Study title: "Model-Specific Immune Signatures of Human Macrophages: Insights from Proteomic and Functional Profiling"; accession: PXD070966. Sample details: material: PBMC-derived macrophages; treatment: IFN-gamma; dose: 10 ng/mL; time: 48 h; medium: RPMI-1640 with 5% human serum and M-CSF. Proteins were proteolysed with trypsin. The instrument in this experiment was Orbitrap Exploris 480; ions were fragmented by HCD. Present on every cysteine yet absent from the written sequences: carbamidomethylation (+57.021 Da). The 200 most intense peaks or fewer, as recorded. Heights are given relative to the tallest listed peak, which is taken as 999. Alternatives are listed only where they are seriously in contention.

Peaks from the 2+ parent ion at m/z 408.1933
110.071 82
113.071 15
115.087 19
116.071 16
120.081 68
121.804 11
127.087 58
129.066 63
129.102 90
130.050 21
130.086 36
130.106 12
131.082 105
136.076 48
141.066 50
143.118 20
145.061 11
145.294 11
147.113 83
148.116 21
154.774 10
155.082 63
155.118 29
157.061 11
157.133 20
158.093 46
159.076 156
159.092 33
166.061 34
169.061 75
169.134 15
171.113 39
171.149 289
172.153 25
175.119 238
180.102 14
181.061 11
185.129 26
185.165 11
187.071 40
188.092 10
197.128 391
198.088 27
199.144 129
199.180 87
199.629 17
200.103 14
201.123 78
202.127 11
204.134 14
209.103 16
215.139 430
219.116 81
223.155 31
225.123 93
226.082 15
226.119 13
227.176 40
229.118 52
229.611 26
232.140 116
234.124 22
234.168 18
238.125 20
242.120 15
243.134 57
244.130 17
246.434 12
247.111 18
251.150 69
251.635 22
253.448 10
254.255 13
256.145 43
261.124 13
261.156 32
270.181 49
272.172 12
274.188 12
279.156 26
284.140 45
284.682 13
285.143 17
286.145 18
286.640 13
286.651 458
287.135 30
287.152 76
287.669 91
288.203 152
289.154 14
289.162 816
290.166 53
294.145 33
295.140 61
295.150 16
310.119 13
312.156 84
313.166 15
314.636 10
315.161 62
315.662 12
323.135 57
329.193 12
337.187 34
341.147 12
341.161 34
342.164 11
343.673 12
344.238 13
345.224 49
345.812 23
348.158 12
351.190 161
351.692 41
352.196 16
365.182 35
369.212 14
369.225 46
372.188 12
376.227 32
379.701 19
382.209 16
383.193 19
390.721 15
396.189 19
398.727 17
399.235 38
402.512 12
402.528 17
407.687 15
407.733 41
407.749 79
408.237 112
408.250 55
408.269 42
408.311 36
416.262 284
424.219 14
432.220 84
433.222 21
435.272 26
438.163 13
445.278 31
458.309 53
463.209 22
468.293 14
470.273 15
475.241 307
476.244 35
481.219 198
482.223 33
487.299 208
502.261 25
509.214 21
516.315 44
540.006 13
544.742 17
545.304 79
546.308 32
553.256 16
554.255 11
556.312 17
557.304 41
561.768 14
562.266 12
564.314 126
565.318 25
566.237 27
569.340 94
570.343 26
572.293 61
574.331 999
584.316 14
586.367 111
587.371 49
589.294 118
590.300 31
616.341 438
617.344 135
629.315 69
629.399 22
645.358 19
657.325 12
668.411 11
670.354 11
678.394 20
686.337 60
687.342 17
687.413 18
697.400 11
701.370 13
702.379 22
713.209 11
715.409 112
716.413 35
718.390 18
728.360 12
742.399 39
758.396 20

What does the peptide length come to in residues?
The peptide is 8 residues long.

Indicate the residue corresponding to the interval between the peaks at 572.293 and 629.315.
A residue mass of 57.021, that of glycine (G), matches the observed gap of 57.022.

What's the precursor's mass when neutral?
That works out to 814.372 Da: (m/z − 1.00728) × 2.

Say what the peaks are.
- y1+, 175.119
- y2+, 232.140
- y3+, 289.162
- y4+, 475.241
- y4++, 238.125
- y5+, 572.293
- y5++, 286.651
- y6+, 629.315
- y6++, 315.161
- y7+, 686.337
- y7++, 343.673
- b2+, 187.071
- b4+, 341.147
- y1-NH3+, 158.093
- y4-NH3++, 229.611
- b2-H2O+, 169.061
- b3-H2O+, 226.082
- b4-H2O+, 323.135
- b5-H2O+, 509.214
- b6-H2O+, 566.237
- a2+, 159.076
- internal GPW, 341.161
- W immonium, 159.092
- y5++ isotope, 287.152
- y3+ isotope, 290.166
- y6++ isotope, 315.662
- internal GPW isotope, 342.164
- y4+ isotope, 476.244
- y7+ isotope, 687.342

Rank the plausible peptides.
EGGPWGGR, probability 99%
Apparently also in the isolation window: VVALAEGR (2+, m/z 407.74): b2+ 199.144, b3+ 270.181, y4+ 432.220, y5+ 545.304, y6+ 616.341, y7+ 715.409